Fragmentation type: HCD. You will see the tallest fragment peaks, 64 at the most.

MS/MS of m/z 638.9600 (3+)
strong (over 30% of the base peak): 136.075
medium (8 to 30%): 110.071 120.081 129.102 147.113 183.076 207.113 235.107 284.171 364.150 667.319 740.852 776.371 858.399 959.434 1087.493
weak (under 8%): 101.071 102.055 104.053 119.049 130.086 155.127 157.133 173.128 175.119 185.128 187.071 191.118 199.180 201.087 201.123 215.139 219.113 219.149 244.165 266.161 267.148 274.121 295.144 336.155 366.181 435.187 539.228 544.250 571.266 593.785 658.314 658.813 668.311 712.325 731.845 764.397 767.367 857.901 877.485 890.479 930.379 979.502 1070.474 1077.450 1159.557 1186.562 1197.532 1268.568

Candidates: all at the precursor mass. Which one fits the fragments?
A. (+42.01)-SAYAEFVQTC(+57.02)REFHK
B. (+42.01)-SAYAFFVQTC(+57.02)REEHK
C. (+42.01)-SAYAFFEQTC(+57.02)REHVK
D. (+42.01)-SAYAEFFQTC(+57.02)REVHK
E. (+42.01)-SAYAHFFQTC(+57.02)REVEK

(B)
Matched b and y ion counts: 8 for A, 15 for B, 11 for C, 9 for D and 7 for E.

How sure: 0.99
Peaks accounted for: 147.113 = y1+ | 284.171 = y2+ | 207.113 = y3++ | 959.434 = y7+ | 1087.493 = y8+ | 544.250 = y8++ | 1186.562 = y9+ | 593.785 = y9++ | 667.319 = y10++ | 740.852 = y11++ | 776.371 = y12++ | 857.901 = y13++ | 201.087 = b2+ | 364.150 = b3+ | 435.187 = b4+ | 129.102 = y1-H2O+ | 130.086 = y1-NH3+ | 266.161 = y2-H2O+ | 1070.474 = y8-NH3+ | 658.314 = y10-H2O++ | 731.845 = y11-H2O++ | 767.367 = y12-H2O++ | 183.076 = b2-H2O+ | 102.055 = a1+ | 336.155 = a3+ | 191.118 = int(AF-CO) | 219.113 = int(AF) | 235.107 = int(AY) | 267.148 = int(FF-CO) | 295.144 = int(FF) | 366.181 = int(AFF) | 101.071 = imm(Q) | 110.071 = imm(H) | 120.081 = imm(F) | 136.075 = imm(Y) | 658.813 = y10-H2O++ isotope | 858.399 = y13++ isotope